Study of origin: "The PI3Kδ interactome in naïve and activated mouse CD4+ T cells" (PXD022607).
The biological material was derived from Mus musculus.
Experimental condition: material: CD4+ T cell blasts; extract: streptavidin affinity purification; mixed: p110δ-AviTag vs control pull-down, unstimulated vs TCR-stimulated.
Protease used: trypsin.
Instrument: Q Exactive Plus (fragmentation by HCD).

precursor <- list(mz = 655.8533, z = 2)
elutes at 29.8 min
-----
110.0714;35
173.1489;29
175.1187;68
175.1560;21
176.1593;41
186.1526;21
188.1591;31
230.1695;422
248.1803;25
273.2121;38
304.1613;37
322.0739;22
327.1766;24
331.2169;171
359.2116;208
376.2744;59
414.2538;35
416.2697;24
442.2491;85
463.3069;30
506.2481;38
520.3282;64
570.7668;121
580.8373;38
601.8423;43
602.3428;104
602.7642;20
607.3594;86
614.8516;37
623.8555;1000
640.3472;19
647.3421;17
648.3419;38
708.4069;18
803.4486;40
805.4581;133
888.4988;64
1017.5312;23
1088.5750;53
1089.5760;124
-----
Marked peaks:
- y1 +K(tmt), 376.2744
- y2 +S, 463.3069
- y3 +G, 520.3282
- y4 +S, 607.3594
- y5 +T, 708.4069
- y6 +P, 805.4581
- b1 +(tmt)-E, 359.2116
- b2 +M(ox), 506.2481
- y7-CH4SO, 888.4988
- b2-CH4SO, 442.2491
- b4-CH4SO, 640.3472
- a1, 331.2169
- precursor-CH4SO²⁺, 623.8555
- precursor-NH3²⁺, 647.3421
- whole tag, 230.1695
Rank 1: (tmt)-EM(ox)PTSGSK(tmt)
Match confidence: almost certain, 99%
Modified residues: a TMT 6/10/11-plex tag on the N-terminus, oxidation on M2 and a TMT 6/10/11-plex tag on K8
Share of listed intensity explained: 69%
Backbone bonds with an ion: 7 of 7
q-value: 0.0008
Protein: Bifunctional glutamate/proline--tRNA ligase (Eprs1, Q8CGC7)
Residues: 709-716
Organism: Mus musculus
Stretches of unproven order: none